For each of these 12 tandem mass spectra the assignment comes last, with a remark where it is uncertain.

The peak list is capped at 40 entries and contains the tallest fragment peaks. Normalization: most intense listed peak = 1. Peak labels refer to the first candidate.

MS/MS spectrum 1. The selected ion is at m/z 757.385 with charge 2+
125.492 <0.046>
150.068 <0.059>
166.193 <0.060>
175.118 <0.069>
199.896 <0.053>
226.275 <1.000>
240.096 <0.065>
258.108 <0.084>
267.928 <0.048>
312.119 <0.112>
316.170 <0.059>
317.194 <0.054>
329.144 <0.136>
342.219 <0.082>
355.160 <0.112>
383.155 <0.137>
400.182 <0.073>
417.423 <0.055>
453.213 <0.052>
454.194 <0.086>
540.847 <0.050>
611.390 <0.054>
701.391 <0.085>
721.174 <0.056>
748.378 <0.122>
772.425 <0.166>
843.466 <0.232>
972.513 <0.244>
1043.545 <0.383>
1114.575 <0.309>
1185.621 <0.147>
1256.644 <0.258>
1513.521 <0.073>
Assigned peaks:
ion	m/z
y1+ +R	175.118
y3+ +AA	317.194
y7+	701.391
y8+ +A	772.425
y9+ +A	843.466
y10+ +E	972.513
y11+ +A	1043.545
y12+ +A	1114.575
y13+ +A	1185.621
y14+ +A	1256.644
b2+ +QE	258.108
b3+ +A	329.144
b4+ +A	400.182
b2-H2O+	240.096
b3-NH3+	312.119
b4-NH3+	383.155
b5-H2O+	453.213
b5-NH3+	454.194
precursor-H2O++	748.378
Leading candidate: QEAAAAEAAEALAAAR
Reliability: confident, 99%
Calculated mass: 1512.7532 Da
Bond coverage: 10 of 15

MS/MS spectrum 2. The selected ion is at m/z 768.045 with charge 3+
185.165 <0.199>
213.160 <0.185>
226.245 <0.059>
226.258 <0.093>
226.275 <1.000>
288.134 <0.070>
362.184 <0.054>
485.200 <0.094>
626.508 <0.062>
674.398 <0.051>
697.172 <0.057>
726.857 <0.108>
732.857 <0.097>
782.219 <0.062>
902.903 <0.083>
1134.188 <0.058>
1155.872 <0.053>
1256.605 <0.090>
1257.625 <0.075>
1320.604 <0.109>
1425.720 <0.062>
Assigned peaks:
ion	m/z
y11+	1320.604
y16++	902.903
b2+ +VI	213.160
y11-CH4SO+	1256.605
a2+	185.165
internal-PSNDA	485.200
Leading candidate: VIITAPSNDAPMYVM[Oxidation]GVNHEK
Reliability: possible, 40%
Other possibilities: VIITAPSNDAPM[Oxidation]YVMGVNHEK (unlikely, 15%); other (possible, 45%)
The fragments leave the site open.

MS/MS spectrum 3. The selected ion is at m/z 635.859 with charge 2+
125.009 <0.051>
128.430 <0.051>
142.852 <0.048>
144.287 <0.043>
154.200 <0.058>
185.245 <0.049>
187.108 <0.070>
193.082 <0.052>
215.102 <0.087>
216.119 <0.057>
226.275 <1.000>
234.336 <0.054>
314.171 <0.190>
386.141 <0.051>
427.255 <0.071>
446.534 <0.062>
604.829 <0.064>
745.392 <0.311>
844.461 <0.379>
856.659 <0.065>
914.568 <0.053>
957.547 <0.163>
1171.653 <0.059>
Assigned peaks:
ion	m/z
y7+	745.392
y8+ +V	844.461
y9+ +L	957.547
b2+ +VD	215.102
b3+ +V	314.171
b4+ +L	427.255
a2+	187.108
Leading candidate: VDVLVNNAGITR
Reliability: probable, 90%
Calculated mass: 1269.7041 Da
Bond coverage: 4 of 11

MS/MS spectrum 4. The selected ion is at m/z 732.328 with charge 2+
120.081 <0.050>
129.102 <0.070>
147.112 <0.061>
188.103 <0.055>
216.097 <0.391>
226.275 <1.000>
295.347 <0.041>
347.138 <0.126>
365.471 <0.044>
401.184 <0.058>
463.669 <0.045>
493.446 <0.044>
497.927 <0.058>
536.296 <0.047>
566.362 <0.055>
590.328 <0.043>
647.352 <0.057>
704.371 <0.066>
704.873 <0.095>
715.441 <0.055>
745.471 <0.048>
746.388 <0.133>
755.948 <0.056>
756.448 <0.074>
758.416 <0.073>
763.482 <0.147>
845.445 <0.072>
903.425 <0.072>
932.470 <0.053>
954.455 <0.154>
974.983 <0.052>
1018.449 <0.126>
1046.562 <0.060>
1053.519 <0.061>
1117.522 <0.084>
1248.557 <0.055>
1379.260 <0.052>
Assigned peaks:
ion	m/z
y1+ +K	147.112
y7+	903.425
y8+ +D	1018.449
y9+ +V	1117.522
y10+ +M	1248.557
b2+ +TN	216.097
b3+ +M	347.138
y1-H2O+	129.102
y8-CH4SO+	954.455
y9-CH4SO+	1053.519
a2+	188.103
imm(F)	120.081
Leading candidate: TNMVDFAM[Oxidation]DIYK
Reliability: probable, 90%
Calculated mass: 1462.6472 Da
Bond coverage: 5 of 11

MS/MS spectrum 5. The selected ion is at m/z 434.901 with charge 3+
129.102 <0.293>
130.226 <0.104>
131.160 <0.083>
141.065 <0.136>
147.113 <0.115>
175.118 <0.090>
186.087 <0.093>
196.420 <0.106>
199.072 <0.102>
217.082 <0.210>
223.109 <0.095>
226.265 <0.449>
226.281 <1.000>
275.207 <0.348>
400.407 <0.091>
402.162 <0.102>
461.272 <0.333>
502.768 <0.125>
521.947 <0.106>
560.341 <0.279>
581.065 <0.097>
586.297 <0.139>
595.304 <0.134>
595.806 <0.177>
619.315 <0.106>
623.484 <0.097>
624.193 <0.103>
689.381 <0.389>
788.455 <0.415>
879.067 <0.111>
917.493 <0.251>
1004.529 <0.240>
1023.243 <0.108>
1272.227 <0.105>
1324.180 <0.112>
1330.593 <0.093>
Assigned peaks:
ion	m/z
y1+ +K	147.113
y2+ +K	275.207
y4+ +GE	461.272
y5+ +V	560.341
y6+ +E	689.381
y7+ +V	788.455
y8+ +E	917.493
y9+ +S	1004.529
y9++	502.768
y12++ +GGA	595.304
y1-H2O+	129.102
y12-H2O++	586.297
internal-GGA	186.087
y12++ isotope	595.806
Leading candidate: IGGASEVEVGEKK
Reliability: confident, 99%
Calculated mass: 1301.6827 Da
Bond coverage: 9 of 12

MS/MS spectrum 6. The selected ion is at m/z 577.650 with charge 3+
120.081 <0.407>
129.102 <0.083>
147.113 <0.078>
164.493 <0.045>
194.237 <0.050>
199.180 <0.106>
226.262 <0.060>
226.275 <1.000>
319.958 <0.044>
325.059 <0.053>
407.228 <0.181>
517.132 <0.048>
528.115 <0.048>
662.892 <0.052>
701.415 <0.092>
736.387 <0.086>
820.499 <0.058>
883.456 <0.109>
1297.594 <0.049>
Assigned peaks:
ion	m/z
y1+ +K	147.113
y3+ +PY	407.228
y6+ +ESL	736.387
y7+ +F	883.456
b7+	701.415
y1-H2O+	129.102
imm(F)	120.081
Leading candidate: KISATSIFFESLPYK
Reliability: probable, 90%
Calculated mass: 1729.9291 Da
Bond coverage: 5 of 14

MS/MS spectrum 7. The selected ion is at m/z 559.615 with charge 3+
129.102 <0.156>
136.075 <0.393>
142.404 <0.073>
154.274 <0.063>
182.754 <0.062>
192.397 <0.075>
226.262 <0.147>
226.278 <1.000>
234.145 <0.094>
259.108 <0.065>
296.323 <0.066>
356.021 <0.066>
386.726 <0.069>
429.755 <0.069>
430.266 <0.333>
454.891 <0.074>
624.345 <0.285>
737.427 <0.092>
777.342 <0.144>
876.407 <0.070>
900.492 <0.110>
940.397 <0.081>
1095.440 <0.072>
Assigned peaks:
ion	m/z
y2+ +SK	234.145
y4+ +PV	430.266
y6+ +GH	624.345
y7+ +L	737.427
y8+ +Y	900.492
b7+	777.342
b8+ +Y	940.397
y1-H2O+	129.102
b2-NH3+	259.108
b8-CH4SO+	876.407
imm(Y)	136.075
Leading candidate: M[Oxidation]KETAEAYLGHPVSK
Reliability: probable, 90%
Calculated mass: 1675.8240 Da
Bond coverage: 5 of 14

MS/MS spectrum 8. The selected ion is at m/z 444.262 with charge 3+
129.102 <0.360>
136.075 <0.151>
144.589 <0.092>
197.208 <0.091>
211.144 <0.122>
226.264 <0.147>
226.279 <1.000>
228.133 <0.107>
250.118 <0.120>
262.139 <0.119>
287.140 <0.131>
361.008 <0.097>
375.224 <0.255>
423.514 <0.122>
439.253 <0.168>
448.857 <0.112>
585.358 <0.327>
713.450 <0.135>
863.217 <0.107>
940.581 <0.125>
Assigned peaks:
ion	m/z
y2+ +DK	262.139
y3+ +L	375.224
y5+ +PI	585.358
y6+ +K	713.450
y8+ +NL	940.581
y1-H2O+	129.102
a2+	250.118
internal-PILD	439.253
imm(Y)	136.075
Leading candidate: NYLNLKPILDK
Reliability: confident, 99%
Calculated mass: 1329.7656 Da
Bond coverage: 5 of 10

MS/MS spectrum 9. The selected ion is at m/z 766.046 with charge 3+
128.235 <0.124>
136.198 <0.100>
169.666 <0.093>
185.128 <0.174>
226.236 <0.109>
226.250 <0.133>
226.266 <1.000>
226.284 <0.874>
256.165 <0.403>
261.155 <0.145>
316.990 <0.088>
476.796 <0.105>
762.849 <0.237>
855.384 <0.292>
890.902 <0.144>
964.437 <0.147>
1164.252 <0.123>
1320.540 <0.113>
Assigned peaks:
ion	m/z
y2+ +NK	261.155
y21++	762.849
y24++ +GGA	855.384
y25++ +A	890.902
y26++ +F	964.437
b2+ +LA	185.128
b3+ +A	256.165
Leading candidate: LAALFAGGAGGGGGGGGGGGHGGGGAISNK
Reliability: possible, 60%
Other possibilities: other (possible, 40%)

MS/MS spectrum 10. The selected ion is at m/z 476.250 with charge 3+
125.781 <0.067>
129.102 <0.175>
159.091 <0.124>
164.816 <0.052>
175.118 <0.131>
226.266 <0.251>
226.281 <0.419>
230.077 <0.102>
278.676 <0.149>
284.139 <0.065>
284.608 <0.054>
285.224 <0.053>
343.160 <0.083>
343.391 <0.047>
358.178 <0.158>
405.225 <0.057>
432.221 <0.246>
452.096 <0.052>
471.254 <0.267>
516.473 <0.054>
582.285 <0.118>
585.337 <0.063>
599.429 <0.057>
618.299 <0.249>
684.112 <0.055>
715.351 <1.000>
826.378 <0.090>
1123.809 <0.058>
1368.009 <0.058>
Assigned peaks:
ion	m/z
y1+ +R	175.118
y3+ +QE	432.221
y4+ +W	618.299
y5+ +P	715.351
y5++	358.178
b4+	471.254
b7++ +IQP	405.225
y6-NH3+	826.378
internal-ND	230.077
internal-PW	284.139
internal-NDI	343.160
imm(W)	159.091
Leading candidate: LKNDIQPWQER
Reliability: probable, 90%
Calculated mass: 1425.7365 Da
Bond coverage: 5 of 10

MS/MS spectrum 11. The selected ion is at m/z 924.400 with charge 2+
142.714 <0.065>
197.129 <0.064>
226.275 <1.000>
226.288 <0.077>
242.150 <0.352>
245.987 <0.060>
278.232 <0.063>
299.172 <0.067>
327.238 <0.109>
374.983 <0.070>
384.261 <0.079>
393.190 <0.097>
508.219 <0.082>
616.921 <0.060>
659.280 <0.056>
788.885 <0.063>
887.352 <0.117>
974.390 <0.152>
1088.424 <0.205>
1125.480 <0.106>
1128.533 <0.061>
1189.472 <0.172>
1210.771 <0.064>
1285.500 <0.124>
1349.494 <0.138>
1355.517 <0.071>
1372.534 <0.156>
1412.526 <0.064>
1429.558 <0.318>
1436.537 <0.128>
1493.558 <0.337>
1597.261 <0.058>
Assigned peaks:
ion	m/z
y3+ +M[Oxidation]AR	393.190
y4+ +D	508.219
y7+ +SYE	887.352
y8+ +S	974.390
y9+ +N	1088.424
y10+ +T	1189.472
y11+ +C[Carbamidomethyl]	1349.494
y12+ +S	1436.537
y13+ +G	1493.558
b3+ +AGL	242.150
y10-CH4SO+	1125.480
y11-CH4SO+	1285.500
y12-CH4SO+	1372.534
y13-CH4SO+	1429.558
Leading candidate: AGLIGSC[Carbamidomethyl]TNSSYEDM[Oxidation]AR
Reliability: confident, 99%
Calculated mass: 1846.7826 Da
Bond coverage: 10 of 16

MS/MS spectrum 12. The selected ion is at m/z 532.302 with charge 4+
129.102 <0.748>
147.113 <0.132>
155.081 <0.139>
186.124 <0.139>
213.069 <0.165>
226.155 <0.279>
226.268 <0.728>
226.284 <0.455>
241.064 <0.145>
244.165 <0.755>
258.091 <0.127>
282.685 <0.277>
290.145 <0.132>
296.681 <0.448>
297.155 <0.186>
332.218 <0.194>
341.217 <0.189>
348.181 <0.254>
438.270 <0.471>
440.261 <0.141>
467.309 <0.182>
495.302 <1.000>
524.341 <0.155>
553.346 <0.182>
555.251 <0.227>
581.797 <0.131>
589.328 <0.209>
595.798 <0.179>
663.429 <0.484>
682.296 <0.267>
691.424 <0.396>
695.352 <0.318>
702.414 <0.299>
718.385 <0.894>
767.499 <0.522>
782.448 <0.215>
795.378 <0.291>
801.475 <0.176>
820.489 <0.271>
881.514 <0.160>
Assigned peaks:
ion	m/z
y1+ +K	147.113
y4+ +GHV	440.261
y5+ +L	553.346
y7+ +TQ	782.448
y8+ +V	881.514
y14++	718.385
b5+	495.302
b6++ +P	296.681
b7+ +V	691.424
y1-H2O+	129.102
a5+	467.309
a7+	663.429
internal-PGSGQQ	555.251
Leading candidate: AGRPIPVPGSGQQVTQLGHVK
Reliability: probable, 90%
Calculated mass: 2125.1756 Da
Bond coverage: 8 of 20

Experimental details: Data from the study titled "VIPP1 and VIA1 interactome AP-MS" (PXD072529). Organisms in this study: Synechocystis sp. PCC 6803 and Chlamydomonas reinhardtii. The study identifies interaction partners of the chloroplast protein VIA1 and the thylakoid remodelling factor VIPP1, using FLAG and anti-VIPP1 co-immunoprecipitation with mass spectrometry in Chlamydomonas reinhardtii under standard and high light, in wild type and via1 backgrounds, with bead-only or untagged controls. A FLAG IP of a tagged VIA1 ortholog in Synechocystis sp. PCC 6803 tests conservation. Digitonin lysis, anti-VIPP1 (Protein A Dynabeads) or anti-FLAG M2 immunoprecipitation, SDS-PAGE, in-gel reduction, alkylation and trypsin digestion; nano-LC C18 with Orbitrap Exploris 480 FAIMS DDA or Orbitrap Astral DIA. Conditions of this sample: extract: co-immunoprecipitation eluate, in-gel trypsin digest. Proteolysis: trypsin. Precursor fragmentation: HCD.